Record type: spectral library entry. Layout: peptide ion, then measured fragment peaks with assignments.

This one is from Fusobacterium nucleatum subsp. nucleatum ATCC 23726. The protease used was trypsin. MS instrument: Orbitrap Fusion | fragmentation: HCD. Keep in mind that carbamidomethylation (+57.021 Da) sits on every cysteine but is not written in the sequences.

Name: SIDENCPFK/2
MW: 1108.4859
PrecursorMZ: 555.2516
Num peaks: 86
105.07 1
110.07 2
120.08 21 imm. F
128.11 5
129.07 2
129.10 21 y1-H2O
130.09 8 y1-NH3
132.08 2
133.04 2 imm. C(cam)
136.08 6
147.11 24 y1
155.12 2
173.13 100 a2
173.45 2
175.12 3
183.11 6 b2-H2O
185.17 7
197.13 2
199.18 1
201.12 12 b2
211.11 1
213.16 4
215.14 4
217.08 2 internal-DE-CO
217.10 3
217.13 5 internal-PF-CO
226.16 2
227.18 1
228.13 2
229.12 3 internal-ID
234.12 1
235.11 6
243.13 2
244.09 1 internal-EN
244.17 7
245.08 5 internal-DE
245.13 5 internal-PF
258.15 1
260.20 2
262.12 1
263.10 15
263.14 1
275.08 2 internal-NC
276.17 8 y2-H2O
277.16 2 y2-NH3
294.18 61 y2
296.20 6
316.15 2 b3
332.18 4
341.11 1 internal-DEN-H2O
342.20 2
346.18 3
355.20 1
359.12 4 internal-DEN
373.22 1 y3-H2O
376.15 5
386.11 1
391.20 2
391.24 29 y3
405.16 2 internal-CPF
409.21 8
428.14 1
503.30 2
517.27 2
519.15 4 internal-DENC
533.26 2 y4-H2O
534.24 2 y4-NH3
538.27 2
551.27 6 y4
618.32 2
630.36 2
637.26 1
639.26 2
648.28 1 y5-NH3
665.31 7 y5
691.34 2
733.35 3
752.34 1
776.34 2 y6-H2O
777.34 1
794.35 6 y6
846.43 2
880.42 2
891.37 1 y7-H2O
892.36 3 y7-NH3
909.38 33 y7
Match probability: 99%